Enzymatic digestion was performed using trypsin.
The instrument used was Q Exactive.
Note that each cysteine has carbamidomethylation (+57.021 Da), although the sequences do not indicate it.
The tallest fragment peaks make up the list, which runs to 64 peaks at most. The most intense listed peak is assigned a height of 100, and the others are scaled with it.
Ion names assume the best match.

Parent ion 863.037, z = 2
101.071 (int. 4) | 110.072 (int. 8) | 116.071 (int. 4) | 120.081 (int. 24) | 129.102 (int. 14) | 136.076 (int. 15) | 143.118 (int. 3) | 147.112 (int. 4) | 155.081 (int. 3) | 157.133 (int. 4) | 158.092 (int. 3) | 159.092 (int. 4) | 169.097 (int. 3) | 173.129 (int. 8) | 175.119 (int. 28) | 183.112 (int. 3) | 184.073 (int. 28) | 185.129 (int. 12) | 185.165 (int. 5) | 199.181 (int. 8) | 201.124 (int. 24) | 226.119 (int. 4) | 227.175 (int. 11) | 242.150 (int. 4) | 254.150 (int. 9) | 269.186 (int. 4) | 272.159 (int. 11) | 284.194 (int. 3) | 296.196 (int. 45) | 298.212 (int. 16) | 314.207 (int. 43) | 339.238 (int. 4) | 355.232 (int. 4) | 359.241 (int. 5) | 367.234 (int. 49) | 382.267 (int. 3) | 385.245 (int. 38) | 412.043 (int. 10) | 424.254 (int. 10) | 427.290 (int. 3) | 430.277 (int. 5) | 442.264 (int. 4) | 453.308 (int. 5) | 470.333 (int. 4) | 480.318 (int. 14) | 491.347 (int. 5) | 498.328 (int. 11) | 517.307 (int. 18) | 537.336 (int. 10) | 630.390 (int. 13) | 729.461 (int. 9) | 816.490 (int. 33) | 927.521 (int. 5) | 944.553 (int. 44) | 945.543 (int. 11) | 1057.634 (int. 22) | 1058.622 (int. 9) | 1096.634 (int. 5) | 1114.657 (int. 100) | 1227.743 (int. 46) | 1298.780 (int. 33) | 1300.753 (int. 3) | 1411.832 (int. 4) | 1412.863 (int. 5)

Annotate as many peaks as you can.
y1 = 175.119, y3 = 359.241, y4 = 430.277, y5 = 517.307, y6 = 630.390, y7 = 729.461, y8 = 816.490, y9 = 944.553, y10 = 1057.634, y11 = 1114.657, y12 = 1227.743, y13 = 1298.780, b2 = 201.124, b3 = 314.207, b4 = 427.290, b5 = 498.328, y1-NH3 = 158.092, y9-NH3 = 927.521, b2-H2O = 183.112, b3-H2O = 296.196, b5-H2O = 480.318, a2 = 173.129, a5 = 470.333, internal LA-CO = 157.133, internal LA = 185.129, internal LL-CO = 199.181, internal LL = 227.175, internal LQ = 242.150, internal LSA-H2O = 254.150, internal LSA = 272.159, internal LGL = 284.194, internal LLA = 298.212, internal LALG = 355.232, internal SLLA = 385.245, immonium Q = 101.071

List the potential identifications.
1. ISLLALGLQSVLSAAIR 99%

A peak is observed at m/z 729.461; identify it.
m/z 729.461 is identified as y7, representing the last 7 residues (VLSAAIR), charge 1+.